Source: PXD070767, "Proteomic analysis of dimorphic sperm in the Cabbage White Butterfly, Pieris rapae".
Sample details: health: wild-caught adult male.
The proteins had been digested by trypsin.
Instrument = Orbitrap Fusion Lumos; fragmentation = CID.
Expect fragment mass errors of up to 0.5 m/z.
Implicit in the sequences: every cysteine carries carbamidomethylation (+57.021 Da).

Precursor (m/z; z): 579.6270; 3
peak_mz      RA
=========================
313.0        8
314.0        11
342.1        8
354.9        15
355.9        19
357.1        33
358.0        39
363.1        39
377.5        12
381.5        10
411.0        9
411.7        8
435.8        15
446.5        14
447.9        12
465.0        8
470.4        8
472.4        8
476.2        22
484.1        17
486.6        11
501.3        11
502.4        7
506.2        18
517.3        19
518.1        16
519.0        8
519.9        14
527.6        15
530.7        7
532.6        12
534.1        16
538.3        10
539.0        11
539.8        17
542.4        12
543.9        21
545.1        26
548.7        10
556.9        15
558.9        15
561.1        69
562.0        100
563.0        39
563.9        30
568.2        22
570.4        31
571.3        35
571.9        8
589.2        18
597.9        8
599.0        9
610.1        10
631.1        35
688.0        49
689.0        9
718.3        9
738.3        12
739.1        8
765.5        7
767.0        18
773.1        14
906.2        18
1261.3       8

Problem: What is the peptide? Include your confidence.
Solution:
1. GFGTDEDAIIEILTSR, 99%

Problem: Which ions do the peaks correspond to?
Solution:
363.1  y3 or b4
476.2  y4
501.3  b10-H2O 2+
556.9  y10-H2O 2+
571.3  y5-H2O
589.2  y5
631.1  b12 2+
688.0  y12 2+ or b13 2+
718.3  y6
738.3  y13 2+ or b14 2+
767.0  y14 2+
906.2  b9

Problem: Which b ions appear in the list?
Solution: b9 and b12.